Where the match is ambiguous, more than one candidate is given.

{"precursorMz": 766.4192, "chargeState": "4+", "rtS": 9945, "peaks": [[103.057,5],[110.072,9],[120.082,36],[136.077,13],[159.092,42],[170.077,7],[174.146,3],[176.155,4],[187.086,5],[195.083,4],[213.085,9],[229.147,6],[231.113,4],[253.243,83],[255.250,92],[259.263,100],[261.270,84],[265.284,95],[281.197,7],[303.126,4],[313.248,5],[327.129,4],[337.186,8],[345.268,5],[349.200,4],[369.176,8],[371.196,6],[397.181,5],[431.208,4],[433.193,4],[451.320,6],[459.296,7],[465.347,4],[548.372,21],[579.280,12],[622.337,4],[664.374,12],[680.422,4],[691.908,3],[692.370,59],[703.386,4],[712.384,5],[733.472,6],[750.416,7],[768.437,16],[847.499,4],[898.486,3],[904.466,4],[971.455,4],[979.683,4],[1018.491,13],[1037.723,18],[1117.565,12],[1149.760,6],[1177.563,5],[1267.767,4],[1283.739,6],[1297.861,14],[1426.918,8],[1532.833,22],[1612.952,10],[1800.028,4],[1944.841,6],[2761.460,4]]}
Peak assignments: 451.320 [y(1) +K[TMTpro]], 548.372 [y(2) +P], 1297.861 [y(6)], 1426.918 [y(7) +E], 1612.952 [y(8) +W], 579.280 [b(3) +[TMTpro]-C[Carbamidomethyl]GG], 692.370 [b(4) +L], 904.466 [b(6) +PD], 1018.491 [b(7) +N], 1117.565 [b(8) +V], 664.374 [a(4)], 327.129 [internal PDN], 120.082 [imm. F], 159.092 [imm. W]
Peptide call: [TMTpro]-C[Carbamidomethyl]GGLPDNVFDAWEFLGK[TMTpro]PK[TMTpro]
P(correct): 0.99
Elemental formula: C123[13C]21H219N27[15N]6O37S
Calculated monoisotopic mass: 3061.6517 Da
Error: -1.3 ppm
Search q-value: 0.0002
Measured neutral mass: 3061.648 Da

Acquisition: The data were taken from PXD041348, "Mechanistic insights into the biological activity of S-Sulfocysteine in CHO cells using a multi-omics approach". The sample was sourced from Cricetulus griseus. Recorded for this sample: run type: fraction series; strain: CHO-K1 GS; material: cells; extract: tryptic peptides, high pH reversed-phase fraction; fraction: fraction 4. Digestion enzyme: trypsin. MS/MS acquired on timsTOF Pro.